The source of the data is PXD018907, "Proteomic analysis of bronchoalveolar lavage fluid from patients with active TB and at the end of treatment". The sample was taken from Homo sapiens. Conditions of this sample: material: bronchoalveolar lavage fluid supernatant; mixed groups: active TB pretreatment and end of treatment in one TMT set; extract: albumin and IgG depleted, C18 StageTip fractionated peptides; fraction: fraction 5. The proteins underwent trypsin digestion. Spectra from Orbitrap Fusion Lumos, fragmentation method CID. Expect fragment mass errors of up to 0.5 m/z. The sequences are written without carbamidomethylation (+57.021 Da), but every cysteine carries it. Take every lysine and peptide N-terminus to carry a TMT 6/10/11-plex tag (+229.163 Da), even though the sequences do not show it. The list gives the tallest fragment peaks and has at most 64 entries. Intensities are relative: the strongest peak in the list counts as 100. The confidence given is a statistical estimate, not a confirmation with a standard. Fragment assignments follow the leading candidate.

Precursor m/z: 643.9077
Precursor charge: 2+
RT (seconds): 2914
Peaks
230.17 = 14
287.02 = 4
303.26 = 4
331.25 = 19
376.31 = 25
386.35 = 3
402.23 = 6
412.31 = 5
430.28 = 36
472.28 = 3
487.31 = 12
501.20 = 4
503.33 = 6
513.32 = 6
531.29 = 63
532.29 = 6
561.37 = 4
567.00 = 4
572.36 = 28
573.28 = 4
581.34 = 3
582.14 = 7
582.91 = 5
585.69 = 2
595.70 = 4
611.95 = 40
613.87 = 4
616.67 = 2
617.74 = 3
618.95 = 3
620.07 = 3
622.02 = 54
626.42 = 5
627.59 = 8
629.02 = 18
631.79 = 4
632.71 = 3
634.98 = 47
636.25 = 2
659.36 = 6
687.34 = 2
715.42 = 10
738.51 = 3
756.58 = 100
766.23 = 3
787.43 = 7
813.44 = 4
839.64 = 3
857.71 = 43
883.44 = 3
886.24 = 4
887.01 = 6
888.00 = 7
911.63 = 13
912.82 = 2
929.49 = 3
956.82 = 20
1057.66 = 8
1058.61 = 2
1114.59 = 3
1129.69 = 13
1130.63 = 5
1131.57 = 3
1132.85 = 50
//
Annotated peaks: a1 = 303.26, b1 = 331.25, y1 = 376.31, a2 = 402.23, b2-H2O = 412.31, b2 = 430.28, a3 = 503.33, b3-H2O = 513.32, b3 = 531.29, b3 iso1 = 532.29, y3 = 572.36, y3 iso1 = 573.28, p-H2O(2+) = 634.98, y4 = 659.36, b5 = 715.42, y5-H2O = 738.51, y5 = 756.58, y6-H2O = 839.64, y6 = 857.71, b7 = 911.63, b7 iso1 = 912.82, y7 = 956.82
Leading candidate: TVTPSPVK, 0.99
Mods: only the fixed ones
Formula: C53[13C]8H105N11[15N]2O16
Matched intensity: 57%
From protein: Nuclear ubiquitous casein and cyclin-dependent kinase substrate 1 (NUCKS1, Q9H1E3)
Residues: 177-184
Cleavage: one end was not made by the enzyme
Order taken from the database: P6-V7